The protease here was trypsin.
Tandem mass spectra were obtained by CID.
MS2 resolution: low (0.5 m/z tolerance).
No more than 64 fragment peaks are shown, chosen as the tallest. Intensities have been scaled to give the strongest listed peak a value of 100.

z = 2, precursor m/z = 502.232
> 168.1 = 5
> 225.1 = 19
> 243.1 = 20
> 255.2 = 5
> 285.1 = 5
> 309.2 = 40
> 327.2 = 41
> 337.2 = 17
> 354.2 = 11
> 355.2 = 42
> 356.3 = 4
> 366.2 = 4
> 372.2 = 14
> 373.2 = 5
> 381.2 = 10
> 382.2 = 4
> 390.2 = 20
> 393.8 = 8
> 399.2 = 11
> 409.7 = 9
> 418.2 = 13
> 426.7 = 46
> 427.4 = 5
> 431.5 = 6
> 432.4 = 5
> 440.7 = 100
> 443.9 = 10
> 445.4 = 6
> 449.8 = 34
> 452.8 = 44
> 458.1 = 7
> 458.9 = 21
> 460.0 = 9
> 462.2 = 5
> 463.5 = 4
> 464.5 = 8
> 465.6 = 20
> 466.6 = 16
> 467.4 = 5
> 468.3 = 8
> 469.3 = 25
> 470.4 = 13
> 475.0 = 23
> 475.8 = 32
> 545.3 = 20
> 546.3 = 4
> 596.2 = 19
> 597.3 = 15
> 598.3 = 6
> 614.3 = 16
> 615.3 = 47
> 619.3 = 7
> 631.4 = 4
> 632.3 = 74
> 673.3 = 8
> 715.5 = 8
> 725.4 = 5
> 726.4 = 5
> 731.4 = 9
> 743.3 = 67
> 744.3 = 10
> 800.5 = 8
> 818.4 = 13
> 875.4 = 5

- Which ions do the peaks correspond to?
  {"b2-H2O": 168.1, "y2-H2O": 225.1, "y2": 243.1, "b3-H2O": 255.2, "b4-H2O": 354.2, "b4-NH3": 355.2, "b4-NH3 isotope": 356.3, "y6++": 366.2, "b4": 372.2, "y3": 390.2, "y7++": 409.7, "b8++": 449.8, "b6-H2O": 596.2, "b6": 614.3, "y5-NH3": 615.3, "y5": 632.3, "y6": 731.4, "b7-H2O": 743.3, "y7": 818.4, "y8": 875.4}

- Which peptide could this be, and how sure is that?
  QGSVQNFHS (98%)

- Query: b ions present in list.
  b4, b6 and b8.

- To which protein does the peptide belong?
  UPF0606 protein KIAA1549 (Kiaa1549, Q68FD9, Mus musculus), residues 1932 to 1940; it is shared, with other genes numbering 3.

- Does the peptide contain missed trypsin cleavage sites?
  None present.

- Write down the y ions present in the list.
  y2, y3, y5, y6, y7 and y8.